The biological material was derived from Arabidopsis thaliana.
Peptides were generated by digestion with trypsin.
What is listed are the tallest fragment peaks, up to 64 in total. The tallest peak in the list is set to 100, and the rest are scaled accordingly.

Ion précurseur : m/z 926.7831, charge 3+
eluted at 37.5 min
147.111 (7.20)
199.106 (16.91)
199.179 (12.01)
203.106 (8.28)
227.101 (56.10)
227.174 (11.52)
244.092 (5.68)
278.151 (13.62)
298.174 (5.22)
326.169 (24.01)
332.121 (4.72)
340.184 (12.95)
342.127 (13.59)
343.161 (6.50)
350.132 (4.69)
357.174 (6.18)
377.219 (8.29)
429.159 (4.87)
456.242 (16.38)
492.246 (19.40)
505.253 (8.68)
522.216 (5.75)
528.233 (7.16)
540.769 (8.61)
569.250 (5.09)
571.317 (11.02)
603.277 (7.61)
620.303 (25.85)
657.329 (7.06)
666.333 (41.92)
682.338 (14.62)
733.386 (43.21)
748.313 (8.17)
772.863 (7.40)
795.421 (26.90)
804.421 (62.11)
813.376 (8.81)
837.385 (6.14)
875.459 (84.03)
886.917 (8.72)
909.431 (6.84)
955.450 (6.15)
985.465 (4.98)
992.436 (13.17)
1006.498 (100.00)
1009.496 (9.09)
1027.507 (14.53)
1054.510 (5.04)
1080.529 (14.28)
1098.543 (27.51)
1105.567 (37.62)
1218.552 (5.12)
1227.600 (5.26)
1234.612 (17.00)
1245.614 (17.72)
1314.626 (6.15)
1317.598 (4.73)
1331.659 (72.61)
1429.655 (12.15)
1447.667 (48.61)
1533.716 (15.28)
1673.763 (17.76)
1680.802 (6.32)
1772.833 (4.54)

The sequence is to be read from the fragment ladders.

The uncharged mass of the precursor at m/z 926.7831 (3+) is 2777.327 Da.

From a start of water plus a proton (19.018), the y ions read from the C-terminal end:
y1 147.111: +128.093 = K
y2 278.151: +131.040 = M
y3 377.219: +99.068 = V
y4 492.246: +115.027 = D
y5 620.303: +128.057 = Q
y6 733.386: +113.083 = L/I
y7 804.421: +71.035 = A
y8 875.459: +71.038 = A
y9 1006.498: +131.039 = M
y10 1105.567: +99.069 = V
y11 1234.612: +129.045 = E
y12 1331.659: +97.047 = P
y14 1533.716: +202.057 = a gap consistent with D + S
Delta mass, final y ion to intact peptide (MH+): 1244.62 = unidentified residues

b ions, from the N-terminus, starting at a proton (1.007):
b2 227.174: +226.167 = possibly L/I + L/I
b4 456.242: +229.068 = a gap consistent with D + N
b6 682.338: +226.096 = a gap consistent with E + P
b7 795.421: +113.083 = L/I
b9 1027.507: +232.086 = a gap consistent with M + T
b10 1098.543: +71.036 = A
b11 1245.614: +147.071 = F
b13 1447.667: +202.053 = a gap consistent with D + S
b15 1673.763: +226.096 = a gap consistent with E + P
b16 1772.833: +99.070 = V

Sequence with mass gaps: [226.167][229.068][226.096]L[232.086]AF[202.053]PEVMAALQDVMK. Leu and Ile weigh the same, so both are written L.

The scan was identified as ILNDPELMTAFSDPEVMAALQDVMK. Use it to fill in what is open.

226.167: IL, 226.168 by calculation
229.068: ND, 229.070 by calculation
226.096: PE, 226.095 by calculation
232.086: MT, 232.088 by calculation
202.053: SD, 202.059 by calculation
Total: 2777.333 Da calculated, 2777.327 Da from the precursor.

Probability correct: 99%
Identified fragments: y1 147.111 | y2 278.151 | y3 377.219 | y4 492.246 | y5 620.303 | y6 733.386 | y7 804.421 | y8 875.459 | y9 1006.498 | y10 1105.567 | y11 1234.612 | y12 1331.659 | y12²⁺ 666.333 | y14 1533.716 | y22³⁺ 813.376 | b2 227.174 | b4 456.242 | b6 682.338 | b7 795.421 | b9 1027.507 | b10 1098.543 | b11 1245.614 | b13 1447.667 | b15 1673.763 | b16 1772.833 | y5-NH3 603.277 | y12-H2O²⁺ 657.329 | b8-NH3 909.431 | b9-H2O 1009.496 | b10-H2O 1080.529 | b11-H2O 1227.600 | b12-H2O 1314.626 | b13-H2O 1429.655 | a2 199.179 | int(PE-CO) 199.106 | int(PE) 227.101 | int(QD) 244.092 | int(PEV) 326.169 | int(FSD-H2O) 332.121 | int(PEL) 340.184 | int(DPE) 342.127 | int(LND) 343.161 | int(FSD) 350.132 | int(LQD) 357.174 | int(SDPE) 429.159